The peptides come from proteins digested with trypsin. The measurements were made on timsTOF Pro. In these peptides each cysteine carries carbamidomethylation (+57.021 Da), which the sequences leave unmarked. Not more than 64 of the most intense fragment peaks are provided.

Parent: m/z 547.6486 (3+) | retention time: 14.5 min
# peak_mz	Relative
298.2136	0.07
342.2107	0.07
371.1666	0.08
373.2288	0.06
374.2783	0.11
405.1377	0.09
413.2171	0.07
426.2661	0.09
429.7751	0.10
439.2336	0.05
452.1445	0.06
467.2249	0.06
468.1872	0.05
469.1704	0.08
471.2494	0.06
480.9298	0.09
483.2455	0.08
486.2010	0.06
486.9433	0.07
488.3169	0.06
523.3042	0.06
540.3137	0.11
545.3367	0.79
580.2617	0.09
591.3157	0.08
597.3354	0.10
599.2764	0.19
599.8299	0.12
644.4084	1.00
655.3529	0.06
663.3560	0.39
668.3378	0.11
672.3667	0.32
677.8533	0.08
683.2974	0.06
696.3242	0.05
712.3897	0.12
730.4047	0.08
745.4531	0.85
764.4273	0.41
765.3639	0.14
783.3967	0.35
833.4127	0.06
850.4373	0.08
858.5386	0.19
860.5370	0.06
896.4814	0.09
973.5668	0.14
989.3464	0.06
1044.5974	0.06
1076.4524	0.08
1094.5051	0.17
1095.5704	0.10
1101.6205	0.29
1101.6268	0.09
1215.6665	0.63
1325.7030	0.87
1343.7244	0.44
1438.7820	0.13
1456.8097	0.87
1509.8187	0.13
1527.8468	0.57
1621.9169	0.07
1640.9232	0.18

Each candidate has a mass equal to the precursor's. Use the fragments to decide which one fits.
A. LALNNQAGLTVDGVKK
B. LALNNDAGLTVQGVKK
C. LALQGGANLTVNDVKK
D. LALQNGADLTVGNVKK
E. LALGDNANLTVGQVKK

D, which is LALQNGADLTVGNVKK.

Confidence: 99%
Assigned peaks: b3 = 298.2136, int NVK = 342.2107, int QNGA = 371.1666, y7²⁺ = 373.2288, y3 = 374.2783, int LQNG = 413.2171, b4 = 426.2661, y8²⁺ = 429.7751, y4 = 488.3169, b5 = 540.3137, y5 = 545.3367, b6 = 597.3354, y12-NH3²⁺ = 599.8299, y6 = 644.4084, y13-H2O²⁺ = 663.3560, y13²⁺ = 672.3667, y7 = 745.4531, y15²⁺ = 764.4273, b8 = 783.3967, y8 = 858.5386, b9 = 896.4814, y9 = 973.5668, y10 = 1044.5974, y11 = 1101.6268, y12 = 1215.6665, y13 = 1343.7244, y14 = 1456.8097, y15 = 1527.8468, prec = 1640.9232